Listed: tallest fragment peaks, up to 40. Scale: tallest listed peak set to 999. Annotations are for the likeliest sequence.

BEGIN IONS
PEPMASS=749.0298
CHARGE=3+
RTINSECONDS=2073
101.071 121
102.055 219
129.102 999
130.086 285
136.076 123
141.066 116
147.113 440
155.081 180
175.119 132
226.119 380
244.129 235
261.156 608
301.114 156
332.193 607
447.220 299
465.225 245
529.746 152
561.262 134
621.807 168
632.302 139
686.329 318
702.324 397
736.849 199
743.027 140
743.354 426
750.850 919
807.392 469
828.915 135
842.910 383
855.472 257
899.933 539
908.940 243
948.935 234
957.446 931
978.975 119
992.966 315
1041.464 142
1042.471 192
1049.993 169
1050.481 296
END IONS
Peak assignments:
y1	147.11
y2	261.16
y3	332.19
y4	447.22
y5	561.26
y6	632.30
b8++	465.23
b9++	529.75
b11++	621.81
b12++	686.33
b13++	750.85
b14++	807.39
b15++	842.91
b16++	899.93
b17++	957.45
b18++	992.97
b19++	1049.99
y1-H2O	129.10
y1-NH3	130.09
y2-NH3	244.13
b9-NH3	1041.46
b17-NH3++	948.94
p-H2O+++	743.03
p-NH3+++	743.35
ANN(deam) internal	301.11
E immonium	102.06
Rank 1: RAAETERDELAEEIANN(deam)ANK
Chance of being right: 0.99
PTMs: deamidation on N17 | Matched intensity: 77% | Bond coverage: 11 of 19 | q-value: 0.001 | Neutral mass: 2244.068 Da | Stretches of unproven order: R1-D8, L10-A11

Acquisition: The analysed material came from Drosophila melanogaster. Protein digestion was performed with trypsin. Spectra were acquired by HCD fragmentation; the instrument was Q Exactive HF.